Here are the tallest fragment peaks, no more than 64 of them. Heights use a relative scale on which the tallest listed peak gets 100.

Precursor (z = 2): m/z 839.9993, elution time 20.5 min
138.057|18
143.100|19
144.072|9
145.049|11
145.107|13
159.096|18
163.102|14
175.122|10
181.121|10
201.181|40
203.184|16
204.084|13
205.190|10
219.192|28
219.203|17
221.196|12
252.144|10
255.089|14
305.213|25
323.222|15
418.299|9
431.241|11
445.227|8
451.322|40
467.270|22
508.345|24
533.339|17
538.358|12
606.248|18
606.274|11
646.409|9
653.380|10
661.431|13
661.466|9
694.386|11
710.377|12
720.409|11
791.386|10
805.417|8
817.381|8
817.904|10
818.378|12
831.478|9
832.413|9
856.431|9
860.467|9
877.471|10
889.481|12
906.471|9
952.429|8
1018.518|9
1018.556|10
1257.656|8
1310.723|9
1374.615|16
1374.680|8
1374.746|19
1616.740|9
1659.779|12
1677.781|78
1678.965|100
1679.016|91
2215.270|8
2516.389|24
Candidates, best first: {"(+304.21)-LDLNEEPLK(+304.21)": "good"}
Precursor error: +4.6 ppm | Share of listed intensity explained: 11% | Cleavages seen: 5 of 8 | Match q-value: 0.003 | Observed mass: 1677.984 Da | Order not fixed by the main ion series: D2-L3, N4-E5, P7-L8
Annotated peaks: 451.322: y1, 305.213: cleaved tag, 889.481: b5, 646.409: b3, 418.299: b1, 831.478: p-NH3 2+, 661.466: y3, 1018.518: b6

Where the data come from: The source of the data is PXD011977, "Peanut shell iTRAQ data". Species: Arachis hypogaea. The sample: run type: fraction series; material: shell; extract: high-pH reversed-phase peptide fraction; itraq channels: mixed treatment conditions. Cleavage enzyme: trypsin. The mass spectrometer was TripleTOF 5600.